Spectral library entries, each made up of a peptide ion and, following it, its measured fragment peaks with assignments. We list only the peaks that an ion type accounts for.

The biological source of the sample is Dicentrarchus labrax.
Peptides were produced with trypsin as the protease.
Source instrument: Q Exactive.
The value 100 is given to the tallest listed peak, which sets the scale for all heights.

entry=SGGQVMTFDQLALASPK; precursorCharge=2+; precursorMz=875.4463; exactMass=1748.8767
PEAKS
- 129.102[8] y1-H2O+
- 145.061[39] b2+
- 147.113[14] y1+
- 186.087[55] int GQ
- 200.139[6] int QV-CO
- 202.082[32] b3+
- 226.155[10] y2-H2O+
- 228.134[7] int QV
- 243.109[25] int GGQ
- 244.093[6] int DQ
- 244.166[48] y2+
- 285.156[8] int GQV
- 302.146[10] a4+
- 312.130[13] b4-H2O+
- 313.114[6] b4-NH3+
- 313.187[6] y3-H2O+
- 330.141[100] b4+
- 331.197[45] y3+
- 384.224[13] y4-H2O+
- 401.214[29] a5+
- 402.236[19] y4+
- 411.199[12] b5-H2O+
- 412.182[28] b5-NH3+
- 428.215[5] int DQLA
- 429.209[39] b5+
- 515.319[29] y5+
- 542.239[6] b6-H2O+
- 560.247[9] b6+
- 586.356[33] y6+
- 699.440[13] y7+
- 810.470[8] y8-NH3+
- 827.498[19] y8+
- 942.526[42] y9+
- 1089.594[46] y10+
- 1172.627[8] y11-H2O+
- 1190.641[86] y11+
- 1303.673[11] y12-H2O+
- 1321.682[83] y12+
- 1420.750[26] y13+
Confidence: very high